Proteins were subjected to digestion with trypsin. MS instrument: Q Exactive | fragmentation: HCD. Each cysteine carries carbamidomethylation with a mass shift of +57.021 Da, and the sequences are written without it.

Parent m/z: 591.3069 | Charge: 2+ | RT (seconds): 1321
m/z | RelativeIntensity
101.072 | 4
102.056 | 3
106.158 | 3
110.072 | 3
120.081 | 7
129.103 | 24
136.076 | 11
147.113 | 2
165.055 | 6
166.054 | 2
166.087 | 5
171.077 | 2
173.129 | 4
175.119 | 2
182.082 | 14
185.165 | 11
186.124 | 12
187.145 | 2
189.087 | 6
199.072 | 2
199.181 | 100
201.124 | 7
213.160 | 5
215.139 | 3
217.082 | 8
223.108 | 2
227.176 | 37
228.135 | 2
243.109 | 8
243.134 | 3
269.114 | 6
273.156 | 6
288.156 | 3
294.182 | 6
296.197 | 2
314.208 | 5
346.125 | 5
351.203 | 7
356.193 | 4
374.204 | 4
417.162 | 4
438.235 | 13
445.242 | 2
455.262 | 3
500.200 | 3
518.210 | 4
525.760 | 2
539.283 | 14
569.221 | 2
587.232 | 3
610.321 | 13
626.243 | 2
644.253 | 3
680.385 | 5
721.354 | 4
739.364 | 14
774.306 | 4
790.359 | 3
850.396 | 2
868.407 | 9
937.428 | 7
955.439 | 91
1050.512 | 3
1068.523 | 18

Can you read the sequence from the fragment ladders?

At charge 2+, a precursor m/z of 591.3069 gives a neutral mass of 1180.599 Da.

Here is the y series, read from the C-terminus and starting from water plus a proton (19.018):
y1 166.087: +147.069 = F
y2 294.182: +128.095 = K
y3 351.203: +57.021 = G
y4 438.235: +87.032 = S
y5 539.283: +101.048 = T
y6 610.321: +71.038 = A
y7 739.364: +129.043 = E
y8 868.407: +129.043 = E
y9 955.439: +87.032 = S
y10 1068.523: +113.084 = L/I
Remainder from the last y ion to MH+: 113.08 = L/I

Reading from the N-terminal end, the b series starts at a proton (1.007):
b2 227.176: +226.169 = perhaps L/I + L/I
b3 314.208: +87.032 = S

The matched peptide is ILSEEATSGKF, calculated mass 1180.598 Da. The steps do not tell L from I, so the letters chosen there are not shown by the ladders.

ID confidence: 0.99
Interpreted peaks:
* 102.056 = imm E
* 120.081 = imm F
* 166.087 = y1
* 171.077 = internal TS-H2O
* 173.129 = internal LS-CO
* 186.124 = internal GK
* 189.087 = internal TS
* 199.072 = internal SE-H2O
* 199.181 = a2
* 201.124 = internal LS
* 217.082 = internal SE
* 227.176 = b2
* 273.156 = internal SGK
* 294.182 = y2
* 296.197 = b3-H2O
* 314.208 = b3
* 346.125 = internal SEE
* 351.203 = y3
* 374.204 = internal TSGK
* 417.162 = internal SEEA
* 438.235 = y4
* 525.760 = y10-H2O++
* 539.283 = y5
* 610.321 = y6
* 721.354 = y7-H2O
* 739.364 = y7
* 850.396 = y8-H2O
* 868.407 = y8
* 937.428 = y9-H2O
* 955.439 = y9
* 1050.512 = y10-H2O
* 1068.523 = y10